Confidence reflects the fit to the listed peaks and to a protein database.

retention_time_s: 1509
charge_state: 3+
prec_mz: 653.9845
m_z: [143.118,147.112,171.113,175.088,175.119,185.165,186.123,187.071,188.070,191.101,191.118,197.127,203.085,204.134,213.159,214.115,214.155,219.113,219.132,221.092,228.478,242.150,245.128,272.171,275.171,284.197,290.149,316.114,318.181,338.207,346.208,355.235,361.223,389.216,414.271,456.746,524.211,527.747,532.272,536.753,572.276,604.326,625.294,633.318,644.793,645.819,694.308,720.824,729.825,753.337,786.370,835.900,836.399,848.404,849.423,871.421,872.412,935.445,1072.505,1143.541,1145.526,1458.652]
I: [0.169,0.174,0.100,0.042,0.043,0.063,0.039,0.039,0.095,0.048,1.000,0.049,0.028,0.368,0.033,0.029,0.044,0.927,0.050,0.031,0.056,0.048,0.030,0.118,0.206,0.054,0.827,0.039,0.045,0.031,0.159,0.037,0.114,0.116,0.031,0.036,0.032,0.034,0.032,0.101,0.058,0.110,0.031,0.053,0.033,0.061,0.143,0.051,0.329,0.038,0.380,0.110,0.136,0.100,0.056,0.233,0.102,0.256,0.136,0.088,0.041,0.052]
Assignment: AFAVIADEAHSSQTGEAAGK
Est. probability: 99%
Also possible: none
Modifications: none | Calculated mass: 1958.9334 Da | Precursor mass error: -0.9 ppm | Matched intensity: 84% | Backbone bonds with an ion: 15 of 19 | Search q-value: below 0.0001 | Source protein: Type I restriction-modification system restriction subunit (CCNA_00659, A0A0H3C5A5) | Protein positions: 413-432 | Measured neutral mass: 1958.932 Da
Peaks accounted for: 147.112 [y1+] | 204.134 [y2+] | 275.171 [y3+] | 346.208 [y4+] | 532.272 [y6+] | 633.318 [y7+] | 848.404 [y9+] | 935.445 [y10+] | 1072.505 [y11+] | 536.753 [y11++] | 1143.541 [y12+] | 572.276 [y12++] | 694.308 [y14++] | 1458.652 [y15+] | 729.825 [y15++] | 786.370 [y16++] | 835.900 [y17++] | 871.421 [y18++] | 219.113 [b2+] | 290.149 [b3+] | 389.216 [b4+] | 186.123 [y2-H2O+] | 527.747 [y11-H2O++] | 720.824 [y15-H2O++] | 191.118 [a2+] | 361.223 [a4+] | 143.118 [AV-CO internal] | 171.113 [AV internal] | 185.165 [VI-CO internal] | 187.071 [AD internal] | 213.159 [VI internal] | 284.197 [AVI internal] | 316.114 [ADE internal] | 318.181 [FAV internal] | 355.235 [AVIA internal] | 836.399 [y17++ M+1]

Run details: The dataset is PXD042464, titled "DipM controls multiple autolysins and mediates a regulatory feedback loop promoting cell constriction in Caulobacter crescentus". The sample was prepared from Caulobacter vibrioides. Formaldehyde-crosslinked cells grown in M2G with xylose were lysed (French press, Triton X-100), anti-FLAG magnetic bead pull-down, on-bead trypsin digestion, C18 cleanup, LC-MS/MS on Q Exactive Plus. Sample details: strain: NA1000 derivative; material: cells; extract: anti-FLAG co-immunoprecipitation after formaldehyde crosslinking. The digesting enzyme was trypsin. The peptide ions were fragmented by HCD; the mass spectrometer was Q Exactive Plus.